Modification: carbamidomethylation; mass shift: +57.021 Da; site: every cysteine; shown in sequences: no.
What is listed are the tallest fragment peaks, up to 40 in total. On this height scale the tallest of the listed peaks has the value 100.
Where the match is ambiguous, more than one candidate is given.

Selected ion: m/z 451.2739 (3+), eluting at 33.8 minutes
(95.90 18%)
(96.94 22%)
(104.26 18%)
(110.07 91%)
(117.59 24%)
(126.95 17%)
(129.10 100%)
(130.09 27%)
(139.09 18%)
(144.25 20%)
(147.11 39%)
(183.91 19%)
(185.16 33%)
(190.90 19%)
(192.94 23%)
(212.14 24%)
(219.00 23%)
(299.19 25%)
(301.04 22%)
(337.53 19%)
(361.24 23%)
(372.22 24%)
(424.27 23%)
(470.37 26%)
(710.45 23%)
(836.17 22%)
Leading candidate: M[+15.9949]KGPVLLHVITK, probability 0.90
Mods: oxidation on M1
Elemental formula: C62H110N16O15S
Calculated monoisotopic mass: 1350.8057 Da
Precursor mass error: -4.3 ppm
Matched intensity: 47%
From protein: 1-deoxy-D-xylulose-5-phosphate synthase (dxs, A0A0K2G973)
Residues: 269-280
Order not shown by the fragments: M1-L6, H8-V9, I10-T11
Interpreted peaks: y1 +K at 147.11, y3 +IT at 361.24, y5++ +HV at 299.19, y6 +L at 710.45, y1-H2O at 129.10, y1-NH3 at 130.09, b2-CH4SO at 212.14, Imm-H at 110.07

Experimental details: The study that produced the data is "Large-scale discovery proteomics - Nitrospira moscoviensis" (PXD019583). Sample from Nitrospira moscoviensis. Recorded for this sample: run type: fraction series; strain: M-1; genome: NZ_CP011801.1; material: cells; medium: NOB mineral salts medium with nitrite; setting: membrane bioreactor, steady state; extract: soluble protein fraction, high pH reversed-phase fractionated; fraction: high pH fraction 7. Peptides were generated by digestion with trypsin. Mass spectrometer used: Q Exactive.